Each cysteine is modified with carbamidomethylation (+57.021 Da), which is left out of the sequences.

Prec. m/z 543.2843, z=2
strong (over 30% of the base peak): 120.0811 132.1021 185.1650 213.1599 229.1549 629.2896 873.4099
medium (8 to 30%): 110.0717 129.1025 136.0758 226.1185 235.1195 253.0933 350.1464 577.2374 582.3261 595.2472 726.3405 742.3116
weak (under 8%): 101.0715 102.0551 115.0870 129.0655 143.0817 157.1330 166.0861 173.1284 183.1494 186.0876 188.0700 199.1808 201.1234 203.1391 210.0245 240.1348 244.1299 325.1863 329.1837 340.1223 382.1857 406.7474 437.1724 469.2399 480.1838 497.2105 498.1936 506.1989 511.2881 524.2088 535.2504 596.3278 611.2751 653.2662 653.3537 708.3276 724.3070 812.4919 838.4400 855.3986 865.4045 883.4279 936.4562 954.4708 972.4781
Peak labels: 132.10 [y1]; 203.14 [y2]; 629.29 [y6]; 726.34 [y7]; 873.41 [y8]; 972.48 [y9]; 213.16 [b2]; 883.43 [b8]; 954.47 [b9]; 611.28 [y6-H2O]; 708.33 [y7-H2O]; 855.40 [y8-H2O]; 936.46 [b9-H2O]; 185.17 [a2]; 235.12 [internal PH]; 253.09 [internal HD]; 340.12 [internal HDS]; 350.15 [internal PHD]; 382.19 [internal FPH]; 524.21 [internal PHDSS]; 595.25 [internal PHDSSA]; 110.07 [imm H]; 120.08 [imm F]
Best hit: LVFPHDSSAL
Estimated confidence: near certain
PTMs: none
Molecular formula: C50H76N12O15
Explained intensity: 54%
Bond coverage: 6 of 9
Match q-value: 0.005
From protein: TBC1 domain family member 17 (TBC1D17, Q9HA65)
Residues: 185-194

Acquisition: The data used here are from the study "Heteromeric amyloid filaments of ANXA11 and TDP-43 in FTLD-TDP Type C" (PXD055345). Sample: Homo sapiens. Conditions of this sample: material: prefrontal cortex, sarkosyl-insoluble filament extract; clinical group: FTLD-TDP type C; extract: sarkosyl-insoluble, chymotrypsin digest; fraction: 3. Enzymatic digestion was performed using chymotrypsin. Recorded with HCD fragmentation (instrument: Q Exactive Plus).